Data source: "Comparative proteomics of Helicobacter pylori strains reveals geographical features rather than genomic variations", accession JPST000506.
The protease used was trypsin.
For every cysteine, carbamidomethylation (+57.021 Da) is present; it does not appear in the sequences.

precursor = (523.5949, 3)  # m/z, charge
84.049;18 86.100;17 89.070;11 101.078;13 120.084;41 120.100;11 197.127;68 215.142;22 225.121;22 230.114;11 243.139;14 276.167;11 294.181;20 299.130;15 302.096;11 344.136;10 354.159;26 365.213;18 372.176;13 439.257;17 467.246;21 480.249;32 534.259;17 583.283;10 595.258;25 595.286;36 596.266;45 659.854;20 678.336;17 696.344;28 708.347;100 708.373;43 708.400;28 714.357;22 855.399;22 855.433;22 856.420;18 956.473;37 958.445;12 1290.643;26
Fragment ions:
294.181 y2 +FK
365.213 y3 +A
480.249 y4 +D
708.347 y6 +LD
855.433 y7 +F
956.473 y8 +T
372.176 b3 +EIE
714.357 b6 +IQT
534.259 y9-NH3(2+)
225.121 b2-H2O
467.246 b4-H2O
696.344 b6-H2O
215.142 a2
230.114 int QT
302.096 int DDA
120.084 imm. F
Possible sequences:
- EIEIQTFLDDAFK, probability 99%
Formula: C72H109N15O24 | Theoretical neutral mass: 1567.7770 Da | Error: -9.0 ppm | Bond coverage: 7 of 12 | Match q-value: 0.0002 | Measured neutral mass: 1567.763 Da